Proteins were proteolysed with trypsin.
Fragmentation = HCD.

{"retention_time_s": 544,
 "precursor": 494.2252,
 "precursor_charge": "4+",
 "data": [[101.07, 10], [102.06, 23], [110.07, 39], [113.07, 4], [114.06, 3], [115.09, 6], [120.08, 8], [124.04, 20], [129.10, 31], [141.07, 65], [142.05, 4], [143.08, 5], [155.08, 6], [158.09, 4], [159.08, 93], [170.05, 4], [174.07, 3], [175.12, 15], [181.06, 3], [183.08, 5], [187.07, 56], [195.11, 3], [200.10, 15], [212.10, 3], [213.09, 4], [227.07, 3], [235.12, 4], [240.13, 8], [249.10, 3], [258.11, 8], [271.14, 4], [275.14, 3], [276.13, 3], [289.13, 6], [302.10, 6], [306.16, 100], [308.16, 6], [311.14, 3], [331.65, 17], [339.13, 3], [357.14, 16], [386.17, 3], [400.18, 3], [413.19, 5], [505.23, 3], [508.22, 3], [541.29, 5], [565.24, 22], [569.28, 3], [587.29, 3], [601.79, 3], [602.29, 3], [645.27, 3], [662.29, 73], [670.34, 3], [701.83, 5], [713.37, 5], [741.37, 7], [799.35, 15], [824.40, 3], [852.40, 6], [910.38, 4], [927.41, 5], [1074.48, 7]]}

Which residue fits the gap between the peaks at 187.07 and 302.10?
The distance between the peaks is 115.03, which fits the residue mass of aspartate (D), 115.03.

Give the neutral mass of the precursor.
Result 1972.872 Da; calc: (m/z − 1.00728) × 4.

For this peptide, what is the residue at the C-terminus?
Arginine [R].

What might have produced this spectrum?
GEDAAQAEKFQHPGSDMR [almost certain]

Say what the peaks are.
101.07 = immonium Q, 102.06 = immonium E, 110.07 = immonium H, 115.09 = int(AA-CO), 120.08 = immonium F, 143.08 = int(AA), 155.08 = int(PG), 158.09 = y1-NH3, 159.08 = a2, 175.12 = y1, 187.07 = b2, 200.10 = int(AQ), 235.12 = int(HP), 258.11 = int(DAA), 276.13 = int(FQ), 289.13 = y2-NH3, 302.10 = b3, 306.16 = y2, 331.65 = y6++, 357.14 = int(PGSD), 386.17 = int(DAAQ), 400.18 = y7++, 508.22 = y4, 541.29 = int(KFQH), 565.24 = y5, 601.79 = y10++, 602.29 = y10++ isotope, 645.27 = y6-NH3, 662.29 = y6, 701.83 = y12++, 799.35 = y7, 910.38 = y8-NH3, 927.41 = y8, 1074.48 = y9

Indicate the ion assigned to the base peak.
At m/z 306.16: y2, corresponding to the last 2 residues (MR), charge 1+.

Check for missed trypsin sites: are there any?
The peptide has 1, after K9.